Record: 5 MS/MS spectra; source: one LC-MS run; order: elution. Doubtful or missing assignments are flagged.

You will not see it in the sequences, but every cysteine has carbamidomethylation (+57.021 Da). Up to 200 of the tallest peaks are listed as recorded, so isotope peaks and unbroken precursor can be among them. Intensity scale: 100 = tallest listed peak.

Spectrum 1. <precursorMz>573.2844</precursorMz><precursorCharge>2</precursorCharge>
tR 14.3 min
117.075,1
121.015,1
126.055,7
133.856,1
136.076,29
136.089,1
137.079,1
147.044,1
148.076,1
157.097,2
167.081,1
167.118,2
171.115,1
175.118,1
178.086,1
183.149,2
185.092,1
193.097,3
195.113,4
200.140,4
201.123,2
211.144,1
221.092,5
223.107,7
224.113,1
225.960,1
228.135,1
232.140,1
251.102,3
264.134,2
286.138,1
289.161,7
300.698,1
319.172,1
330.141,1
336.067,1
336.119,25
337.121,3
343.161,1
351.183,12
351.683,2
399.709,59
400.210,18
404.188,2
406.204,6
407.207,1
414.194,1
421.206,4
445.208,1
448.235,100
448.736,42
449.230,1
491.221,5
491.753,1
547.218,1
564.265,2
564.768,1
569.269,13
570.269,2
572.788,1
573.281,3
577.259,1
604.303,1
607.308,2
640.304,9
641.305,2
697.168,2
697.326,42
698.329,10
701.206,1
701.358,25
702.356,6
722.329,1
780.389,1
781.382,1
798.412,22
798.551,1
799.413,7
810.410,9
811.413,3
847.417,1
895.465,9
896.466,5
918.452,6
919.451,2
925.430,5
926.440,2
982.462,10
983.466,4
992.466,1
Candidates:
1) YSPPPISN(+0.98)GGR | secure, 99%
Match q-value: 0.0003
Order not fixed by the main ion series: none
What each peak is:
y1: 175.118
y2: 232.140
y3: 289.161
y4: 404.188
y5: 491.221
y6: 604.303
y7: 701.358
y7(2+): 351.183
y8: 798.412
y8(2+): 399.709
y9: 895.465
y9(2+): 448.235
y10(2+): 491.753
b2: 251.102
b4: 445.208
y8-17: 781.382
b3-18: 330.141
a2: 223.107
parent(2+): 573.281
int(SP-28): 157.097
int(SP-18): 167.081
int(PP-28): 167.118
int(PI-28): 183.149
int(SP): 185.092
int(PP): 195.113
int(IS): 201.123
int(PI): 211.144
int(PPPISN(+0.98)): 607.308
immonium Y: 136.076
immonium Y isotope: 137.079
a2 isotope: 224.113
y7(2+) isotope: 351.683
y8(2+) isotope: 400.210
y9(2+) isotope: 448.736
y7 isotope: 702.356
y8 isotope: 799.413
y9 isotope: 896.466

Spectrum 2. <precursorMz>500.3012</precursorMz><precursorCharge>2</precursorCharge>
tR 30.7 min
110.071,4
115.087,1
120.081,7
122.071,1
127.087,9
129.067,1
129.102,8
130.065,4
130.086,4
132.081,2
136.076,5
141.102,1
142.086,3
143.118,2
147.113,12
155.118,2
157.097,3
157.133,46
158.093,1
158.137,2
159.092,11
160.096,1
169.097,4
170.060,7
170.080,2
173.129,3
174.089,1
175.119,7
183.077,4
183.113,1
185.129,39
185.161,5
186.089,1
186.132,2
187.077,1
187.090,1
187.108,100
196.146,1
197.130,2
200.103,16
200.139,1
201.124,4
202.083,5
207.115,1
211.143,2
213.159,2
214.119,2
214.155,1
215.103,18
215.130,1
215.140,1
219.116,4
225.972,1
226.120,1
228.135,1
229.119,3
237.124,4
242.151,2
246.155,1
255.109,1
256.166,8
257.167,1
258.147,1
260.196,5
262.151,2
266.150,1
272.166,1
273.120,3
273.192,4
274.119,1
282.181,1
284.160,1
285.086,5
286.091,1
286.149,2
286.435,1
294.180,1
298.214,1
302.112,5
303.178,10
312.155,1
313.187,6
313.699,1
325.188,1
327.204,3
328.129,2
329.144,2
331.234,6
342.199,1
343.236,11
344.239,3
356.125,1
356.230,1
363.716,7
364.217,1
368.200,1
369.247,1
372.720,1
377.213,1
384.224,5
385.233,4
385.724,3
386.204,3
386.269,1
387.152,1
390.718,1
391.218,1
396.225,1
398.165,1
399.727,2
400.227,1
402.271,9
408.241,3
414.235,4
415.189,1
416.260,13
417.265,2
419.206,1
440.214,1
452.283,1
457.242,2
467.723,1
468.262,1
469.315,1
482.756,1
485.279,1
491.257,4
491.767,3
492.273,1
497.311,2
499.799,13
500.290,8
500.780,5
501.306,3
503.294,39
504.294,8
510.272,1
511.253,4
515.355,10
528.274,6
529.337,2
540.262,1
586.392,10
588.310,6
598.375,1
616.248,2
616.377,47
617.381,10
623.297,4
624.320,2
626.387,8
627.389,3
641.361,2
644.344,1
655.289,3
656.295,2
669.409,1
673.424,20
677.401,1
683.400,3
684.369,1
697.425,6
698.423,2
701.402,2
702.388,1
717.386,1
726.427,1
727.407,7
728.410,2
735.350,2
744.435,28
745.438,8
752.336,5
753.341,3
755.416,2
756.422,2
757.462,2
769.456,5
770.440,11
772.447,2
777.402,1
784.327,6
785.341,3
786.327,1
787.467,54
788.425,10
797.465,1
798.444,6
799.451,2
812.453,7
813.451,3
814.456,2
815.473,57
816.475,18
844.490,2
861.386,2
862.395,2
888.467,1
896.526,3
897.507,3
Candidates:
1) ALAQLSLGAR | secure, 99%
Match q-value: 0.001
Order not fixed by the main ion series: A1-L2
What each peak is:
y1: 175.119
y2: 246.155
y3: 303.178
y4: 416.260
y5: 503.294
y6: 616.377
y7: 744.435
y7(2+): 372.720
y8: 815.473
y8(2+): 408.241
b2: 185.129
b3: 256.166
b4: 384.224
b5: 497.311
b7: 697.425
y1-17: 158.093
y3-17: 286.149
y5-18: 485.279
y7-18: 726.427
y7-17: 727.407
y7-18(2+): 363.716
y8-18: 797.465
y8-17: 798.444
y8-17(2+): 399.727
a2: 157.133
a4: 356.230
a5: 469.315
int(LGA): 242.151
int(SLG): 258.147
int(LAQ): 313.187
a2 isotope: 158.137
b2 isotope: 186.132
b3 isotope: 257.167
y7-18(2+) isotope: 364.217
y8-17(2+) isotope: 400.227
y4 isotope: 417.265
y5 isotope: 504.294
y6 isotope: 617.381
b7 isotope: 698.423
y7-17 isotope: 728.410
y7 isotope: 745.438
y8-17 isotope: 799.451
y8 isotope: 816.475

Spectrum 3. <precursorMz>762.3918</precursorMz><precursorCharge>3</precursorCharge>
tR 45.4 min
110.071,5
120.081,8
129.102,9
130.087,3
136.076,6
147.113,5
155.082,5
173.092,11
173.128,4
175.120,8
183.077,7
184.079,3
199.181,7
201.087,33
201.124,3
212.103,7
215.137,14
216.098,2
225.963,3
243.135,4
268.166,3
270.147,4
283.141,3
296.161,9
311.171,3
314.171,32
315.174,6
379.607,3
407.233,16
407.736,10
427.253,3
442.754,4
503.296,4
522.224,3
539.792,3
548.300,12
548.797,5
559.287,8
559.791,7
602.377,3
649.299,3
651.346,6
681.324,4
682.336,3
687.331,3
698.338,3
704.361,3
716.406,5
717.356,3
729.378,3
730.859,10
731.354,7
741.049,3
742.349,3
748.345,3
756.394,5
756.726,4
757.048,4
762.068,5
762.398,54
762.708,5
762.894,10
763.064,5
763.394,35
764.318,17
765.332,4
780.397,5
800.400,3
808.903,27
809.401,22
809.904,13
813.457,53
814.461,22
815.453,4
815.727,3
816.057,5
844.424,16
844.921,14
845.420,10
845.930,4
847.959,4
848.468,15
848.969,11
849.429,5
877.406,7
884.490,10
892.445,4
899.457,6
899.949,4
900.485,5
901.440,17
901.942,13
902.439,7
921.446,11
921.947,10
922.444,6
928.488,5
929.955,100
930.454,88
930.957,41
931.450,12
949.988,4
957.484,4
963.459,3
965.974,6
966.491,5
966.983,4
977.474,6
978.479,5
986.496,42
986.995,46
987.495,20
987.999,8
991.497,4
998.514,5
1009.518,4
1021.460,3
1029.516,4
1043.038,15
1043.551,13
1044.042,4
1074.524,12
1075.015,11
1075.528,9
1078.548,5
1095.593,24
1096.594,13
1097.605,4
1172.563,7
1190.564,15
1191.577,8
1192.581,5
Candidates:
1) EALLGNAGVVEDPNAPNVQVTR and a sodium ion in place of a proton (+21.982 Da), position not fixed by the fragments | probable, 90%
Protein match: Rho GDP-dissociation inhibitor 1 (ARHGDIA, A0A2U9CRB7)
Residues: 53-74
Protein's organism: Scophthalmus maximus
What each peak is:
y1: 175.120
y4: 503.296
y6: 716.406
y7: 813.457
y7(2+): 407.233
y8: 884.490
y8(2+): 442.754
y10: 1095.593
y10(2+): 548.300
y12(2+): 681.324
y13(2+): 730.859
y14(2+): 780.397
y15(2+): 808.903
y16(2+): 844.424
y17(2+): 901.440
y18(2+): 929.955
y19(2+): 986.496
y20(2+): 1043.038
y21(2+): 1078.548
b2: 201.087
b3: 314.171
b4: 427.253
b12: 1190.564
y10-17(2+): 539.792
y15-17(2+): 800.400
y17-18(2+): 892.445
y18-17(2+): 921.446
b2-18: 183.077
b3-18: 296.161
b7-18: 651.346
b12-18: 1172.563
a2: 173.092
int(VT-28): 173.128
int(VT): 201.124
int(PN): 212.103
int(PNA): 283.141
int(PNV): 311.171
b3 isotope: 315.174
y7(2+) isotope: 407.736
y10(2+) isotope: 548.797
y13(2+) isotope: 731.354
y15(2+) isotope: 809.401
y15(2+) 2nd isotope: 809.904
y7 isotope: 814.461
y16(2+) isotope: 844.921
y16(2+) 2nd isotope: 845.420
y17(2+) isotope: 901.942
y17(2+) 2nd isotope: 902.439
y18-17(2+) isotope: 921.947
y18-17(2+) 2nd isotope: 922.444
y18(2+) isotope: 930.454
y18(2+) 2nd isotope: 930.957
y19(2+) isotope: 986.995
y19(2+) 2nd isotope: 987.495
y19(2+) 3rd isotope: 987.999
y10 isotope: 1096.594
y10 2nd isotope: 1097.605
b12 isotope: 1191.577
b12 2nd isotope: 1192.581

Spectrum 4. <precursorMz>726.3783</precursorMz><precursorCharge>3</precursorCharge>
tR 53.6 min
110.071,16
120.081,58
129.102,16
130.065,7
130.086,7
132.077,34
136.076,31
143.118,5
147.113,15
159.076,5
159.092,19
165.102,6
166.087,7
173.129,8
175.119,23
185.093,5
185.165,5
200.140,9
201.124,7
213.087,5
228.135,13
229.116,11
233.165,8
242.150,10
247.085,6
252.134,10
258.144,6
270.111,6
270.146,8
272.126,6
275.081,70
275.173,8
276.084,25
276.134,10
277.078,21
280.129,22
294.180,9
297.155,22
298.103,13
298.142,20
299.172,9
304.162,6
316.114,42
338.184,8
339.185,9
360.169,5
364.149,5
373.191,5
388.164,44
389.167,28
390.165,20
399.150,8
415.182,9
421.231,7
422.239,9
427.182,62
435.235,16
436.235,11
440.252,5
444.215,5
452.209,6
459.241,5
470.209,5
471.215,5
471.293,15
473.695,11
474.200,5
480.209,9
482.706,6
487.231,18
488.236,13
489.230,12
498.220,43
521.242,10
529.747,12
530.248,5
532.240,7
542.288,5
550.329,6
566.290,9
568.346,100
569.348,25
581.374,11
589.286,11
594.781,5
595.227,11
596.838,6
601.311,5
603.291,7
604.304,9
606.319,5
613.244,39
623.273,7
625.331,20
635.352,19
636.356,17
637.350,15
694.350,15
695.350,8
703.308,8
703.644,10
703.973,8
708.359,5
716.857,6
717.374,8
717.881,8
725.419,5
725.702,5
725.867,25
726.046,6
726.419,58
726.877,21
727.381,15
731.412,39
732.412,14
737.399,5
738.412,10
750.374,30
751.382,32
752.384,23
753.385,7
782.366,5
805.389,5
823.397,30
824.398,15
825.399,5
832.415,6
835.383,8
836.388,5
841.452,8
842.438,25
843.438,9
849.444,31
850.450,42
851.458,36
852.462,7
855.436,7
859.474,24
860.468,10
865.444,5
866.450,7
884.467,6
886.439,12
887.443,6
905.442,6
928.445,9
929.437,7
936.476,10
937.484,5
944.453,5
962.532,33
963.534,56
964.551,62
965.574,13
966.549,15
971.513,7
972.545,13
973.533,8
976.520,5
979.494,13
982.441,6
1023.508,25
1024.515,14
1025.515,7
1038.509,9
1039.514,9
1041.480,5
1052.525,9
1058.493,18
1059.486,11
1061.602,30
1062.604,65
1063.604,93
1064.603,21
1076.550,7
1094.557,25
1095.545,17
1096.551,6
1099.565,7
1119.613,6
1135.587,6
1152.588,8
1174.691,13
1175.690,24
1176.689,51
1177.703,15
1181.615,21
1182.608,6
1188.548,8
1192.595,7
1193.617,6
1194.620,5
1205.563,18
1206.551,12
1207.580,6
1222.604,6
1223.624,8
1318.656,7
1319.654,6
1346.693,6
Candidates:
1) WNKN(+0.98)GAGLTDFIQYPPVQK | uncertain, 60%
2) WN(+0.98)KNGAGLTDFIQYPPVQK | outside chance, 30%
Positional isomers that this scan does not fully resolve.
What each peak is for the first candidate:
y1: 147.113
y2: 275.173
y4: 471.293
y5: 568.346
y6: 731.412
y7: 859.474
y8: 972.545
y9: 1119.613
b10: 1058.493
b10(2+): 529.747
b11: 1205.563
b11(2+): 603.291
b12: 1318.656
b14(2+): 805.389
y1-18: 129.102
y1-17: 130.086
y2-17: 258.144
y7-17: 842.438
b10-17(2+): 521.242
b11-17: 1188.548
immonium F: 120.081
immonium Y: 136.076
immonium W: 159.092
b10(2+) isotope: 530.248
y5 isotope: 569.348
y6 isotope: 732.412
y7-17 isotope: 843.438
b12 isotope: 1319.654

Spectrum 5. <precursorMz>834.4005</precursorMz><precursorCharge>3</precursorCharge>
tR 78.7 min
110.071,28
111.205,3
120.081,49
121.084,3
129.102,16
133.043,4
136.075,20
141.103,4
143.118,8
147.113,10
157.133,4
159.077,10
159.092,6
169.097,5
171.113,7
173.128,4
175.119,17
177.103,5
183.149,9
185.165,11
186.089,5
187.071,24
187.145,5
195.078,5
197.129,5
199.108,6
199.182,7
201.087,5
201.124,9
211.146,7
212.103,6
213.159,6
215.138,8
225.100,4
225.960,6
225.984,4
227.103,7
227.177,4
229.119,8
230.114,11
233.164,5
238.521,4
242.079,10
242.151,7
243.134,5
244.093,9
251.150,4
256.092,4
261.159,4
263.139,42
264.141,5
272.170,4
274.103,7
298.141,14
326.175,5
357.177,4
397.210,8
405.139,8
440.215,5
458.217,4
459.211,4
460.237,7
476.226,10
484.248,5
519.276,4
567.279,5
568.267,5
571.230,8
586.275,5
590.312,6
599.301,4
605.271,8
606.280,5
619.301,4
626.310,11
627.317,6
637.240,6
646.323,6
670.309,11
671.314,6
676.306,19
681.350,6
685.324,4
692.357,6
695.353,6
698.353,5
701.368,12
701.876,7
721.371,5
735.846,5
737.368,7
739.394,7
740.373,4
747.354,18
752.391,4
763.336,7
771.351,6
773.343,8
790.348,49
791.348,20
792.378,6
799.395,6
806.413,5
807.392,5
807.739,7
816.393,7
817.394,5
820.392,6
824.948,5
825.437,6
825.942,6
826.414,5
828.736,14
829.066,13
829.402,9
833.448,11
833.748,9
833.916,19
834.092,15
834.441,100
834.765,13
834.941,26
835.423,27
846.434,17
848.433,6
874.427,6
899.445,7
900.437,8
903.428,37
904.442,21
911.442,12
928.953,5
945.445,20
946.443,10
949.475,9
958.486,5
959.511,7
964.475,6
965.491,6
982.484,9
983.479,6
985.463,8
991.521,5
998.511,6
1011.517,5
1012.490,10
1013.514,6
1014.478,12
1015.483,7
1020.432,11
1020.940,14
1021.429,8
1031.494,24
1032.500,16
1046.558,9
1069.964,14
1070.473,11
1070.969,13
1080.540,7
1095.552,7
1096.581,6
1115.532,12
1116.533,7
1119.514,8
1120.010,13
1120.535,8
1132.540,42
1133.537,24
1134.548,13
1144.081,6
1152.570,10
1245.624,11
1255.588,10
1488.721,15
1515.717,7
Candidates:
1) DASPAEVTQIGDALTQLNAEWDR isolated at M+1 | secure, 98%
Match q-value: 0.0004
Order not fixed by the main ion series: D1-A2, P4-E6, Q9-I10, G11-A13, W21-D22
What each peak is:
y1: 175.119
y3: 476.226
y4: 605.271
y5: 676.306
y6: 790.348
y7: 903.428
y8: 1031.494
y9: 1132.540
y10: 1245.624
y13: 1488.721
y17(2+): 965.491
b2: 187.071
b3: 274.103
b6: 571.230
b7: 670.309
b8: 771.351
b10: 1012.490
b13: 1255.588
y3-18: 458.217
y8-17: 1014.478
y9-17: 1115.532
y13-18(2+): 735.846
b3-18: 256.092
a2: 159.077
int(GDA): 244.093
int(PAE): 298.141
int(IGDA): 357.177
int(PAEV): 397.210
immonium W: 159.092
y4 isotope: 606.280
b7 isotope: 671.314
y6 isotope: 791.348
y8-17 isotope: 1015.483
y8 isotope: 1032.500
y9-17 isotope: 1116.533
y9 isotope: 1133.537
y9 2nd isotope: 1134.548

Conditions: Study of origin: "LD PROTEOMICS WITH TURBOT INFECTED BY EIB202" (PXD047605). Biological source: Scophthalmus maximus. Sample details: material: liver lipid droplets; time: 48 hours post-injection; treatment: PBS injection (control). The digesting enzyme was trypsin. Fragmentation was carried out by HCD, with Q Exactive HF as the instrument.